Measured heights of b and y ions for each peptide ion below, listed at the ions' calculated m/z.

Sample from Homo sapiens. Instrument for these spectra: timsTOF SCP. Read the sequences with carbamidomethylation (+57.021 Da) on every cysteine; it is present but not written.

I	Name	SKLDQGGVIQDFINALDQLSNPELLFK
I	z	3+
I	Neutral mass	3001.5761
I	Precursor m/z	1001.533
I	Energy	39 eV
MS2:
294.1812  100.0 y2
644.8303  72.9 b12++
793.9123  70.5 b15++
860.4876  70.5 y7
520.3494  51.7 y4
701.3723  45.1 b13++
407.2653  41.8 y3
947.5197  25.4 y8
572.3038  14.8 b5

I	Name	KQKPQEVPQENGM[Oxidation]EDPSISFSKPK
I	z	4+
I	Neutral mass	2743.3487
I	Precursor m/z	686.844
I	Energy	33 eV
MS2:
532.2984  100.0 b9++
838.4781  74.8 b7
953.9462  69.3 y17++
468.2691  68.8 b8++
653.8411  66.4 b11++
553.2980  61.9 y10++
419.7427  51.5 b7++
877.9044  50.0 b15++
1026.4888  50.0 b18++
347.2001  49.5 y6++
719.8478  48.5 y13++
596.8196  43.6 b10++
693.3930  43.6 y6
893.5091  38.6 y8
495.7846  36.1 y9++
776.8692  35.6 y14++
606.3610  34.2 y5
990.5618  33.2 y9
806.4771  30.2 y7
739.4097  23.3 b6
755.8696  18.8 b13++
820.3909  4.5 b14++

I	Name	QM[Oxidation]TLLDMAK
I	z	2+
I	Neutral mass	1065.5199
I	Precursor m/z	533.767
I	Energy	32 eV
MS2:
603.3171  100.0 b5
349.1904  93.9 y3
577.3014  67.8 y5
464.2173  64.4 y4
791.4332  63.5 y7
690.3855  45.2 y6

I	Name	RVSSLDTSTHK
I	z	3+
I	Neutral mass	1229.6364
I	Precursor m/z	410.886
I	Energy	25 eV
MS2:
488.2407  100.0 y9++
573.2991  100.0 y5
688.3260  78.7 y6
472.2514  58.1 y4
658.3519  51.0 b6
430.2408  39.4 b4
543.3250  38.1 b5
801.4101  32.9 y7

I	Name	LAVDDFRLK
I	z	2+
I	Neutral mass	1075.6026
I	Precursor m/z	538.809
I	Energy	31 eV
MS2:
793.4203  100.0 y6
514.2507  57.4 b5
963.5258  36.0 y8
892.4887  34.2 y7
563.3664  31.2 y4
678.3933  29.8 y5
399.2238  24.3 b4
260.1969  23.2 y2
416.2980  16.5 y3

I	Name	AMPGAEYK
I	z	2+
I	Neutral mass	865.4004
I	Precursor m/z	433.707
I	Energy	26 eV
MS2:
664.3301  100.0 y6
567.2773  94.1 y5
439.2187  85.3 y3
310.1761  69.9 y2
510.2558  39.7 y4

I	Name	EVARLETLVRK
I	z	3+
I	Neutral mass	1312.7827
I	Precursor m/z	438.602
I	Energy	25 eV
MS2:
543.3431  100.0 y9++
507.8246  61.4 y8++
402.2823  52.0 y3
584.3458  46.2 b10++
308.7107  43.7 y5++
592.8773  39.4 y10++
616.4141  29.6 y5
515.3664  23.1 y4
745.4567  21.3 y6
698.3832  20.6 b6
799.4308  3.6 b7

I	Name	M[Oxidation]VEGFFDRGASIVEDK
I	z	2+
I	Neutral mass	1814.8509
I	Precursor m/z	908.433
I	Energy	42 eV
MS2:
1440.7118  100.0 y13
490.2508  69.4 y4
603.3348  64.9 y5
391.1823  62.0 y3
842.3389  50.0 b7
1089.5535  45.5 y10
690.3668  43.3 y6
727.3120  36.6 b6
974.5266  35.8 y9

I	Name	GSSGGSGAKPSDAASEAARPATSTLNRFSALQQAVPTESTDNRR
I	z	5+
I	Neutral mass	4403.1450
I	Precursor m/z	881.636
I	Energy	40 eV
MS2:
988.4330  100.0 b12
538.2599  81.6 y9++
978.4599  76.8 y8
560.2899  71.2 y4
689.3213  70.4 b9
1130.5072  55.2 b14

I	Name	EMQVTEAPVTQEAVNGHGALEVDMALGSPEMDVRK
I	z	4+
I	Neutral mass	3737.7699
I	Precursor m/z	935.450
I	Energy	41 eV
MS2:
566.2950  100.0 y10++
437.7262  97.3 y7++
481.2422  84.7 y8++
509.7529  78.0 y9++
724.8472  68.7 y13++
911.4254  64.0 b17++
488.2173  58.6 b4
389.1489  56.0 b3
589.2650  54.0 b5
1018.4986  54.0 y9
1056.5143  48.0 y20++
789.3447  46.0 b7
874.4451  41.3 y7
718.3076  32.7 b6
959.4741  28.0 y18++
985.4659  24.7 b9

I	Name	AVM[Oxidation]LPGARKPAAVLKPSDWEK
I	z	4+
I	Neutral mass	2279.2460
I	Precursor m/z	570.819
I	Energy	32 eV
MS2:
925.5178  100.0 y17++
462.2347  97.9 y3
664.2937  72.2 y5
889.4414  53.6 y7
761.3464  48.5 y6
577.2617  25.8 y4

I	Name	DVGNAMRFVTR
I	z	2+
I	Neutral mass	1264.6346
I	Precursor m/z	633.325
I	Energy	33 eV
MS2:
215.1026  100.0 b2
891.4141  76.4 b8
272.1241  64.6 b3
744.3458  64.6 b7
994.5251  55.9 y8
1051.5465  39.7 y9

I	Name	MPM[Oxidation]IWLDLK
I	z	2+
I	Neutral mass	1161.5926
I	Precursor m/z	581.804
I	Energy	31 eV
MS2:
489.2200  100.0 b4
260.1969  84.3 y2
787.4713  79.4 y6
934.5067  62.7 y7
903.4103  54.9 b7
674.3872  45.1 y5
1031.5594  30.4 y8

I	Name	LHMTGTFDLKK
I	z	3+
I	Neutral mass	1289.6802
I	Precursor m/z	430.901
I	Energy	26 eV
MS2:
650.3872  100.0 y5
275.2078  71.7 y2
394.6916  59.1 b7++
325.6972  57.6 y5++
503.3188  55.6 y4
251.1503  48.0 b2
540.2599  47.0 b5
388.2918  46.0 y3
455.2556  43.4 y8++
483.2384  42.4 b4
589.3054  42.4 y10++
382.1907  36.4 b3
641.3076  35.4 b6
788.3760  32.3 b7
808.4564  28.8 y7
909.5040  24.7 y8